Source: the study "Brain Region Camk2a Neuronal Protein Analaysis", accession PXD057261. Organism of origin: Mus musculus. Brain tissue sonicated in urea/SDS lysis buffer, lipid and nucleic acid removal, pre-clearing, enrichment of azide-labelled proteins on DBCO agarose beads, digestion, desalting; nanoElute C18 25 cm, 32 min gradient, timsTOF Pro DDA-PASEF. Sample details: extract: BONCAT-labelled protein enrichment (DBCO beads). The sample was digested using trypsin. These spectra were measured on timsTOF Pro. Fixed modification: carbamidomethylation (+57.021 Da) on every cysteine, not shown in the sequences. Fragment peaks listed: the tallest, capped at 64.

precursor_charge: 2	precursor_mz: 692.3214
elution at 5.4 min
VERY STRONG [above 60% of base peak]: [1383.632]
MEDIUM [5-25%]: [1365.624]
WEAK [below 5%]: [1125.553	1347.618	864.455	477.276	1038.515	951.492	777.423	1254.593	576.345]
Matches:
  EESSSSSNVSSRK | highly likely, 90%
PTMs: none; Monoisotopic mass: 1382.6274 Da; Precursor error: +0.6 ppm; Bond coverage: 8 of 12; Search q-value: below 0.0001; Protein match: Transcription elongation factor A protein 1 (Tcea1, P10711); Observed mass: 1382.628 Da
Peaks accounted for: y4 at 477.276, y5 at 576.345, y7 at 777.423, y8 at 864.455, y9 at 951.492, y10 at 1038.515, y11 at 1125.553, y12 at 1254.593, p at 1383.632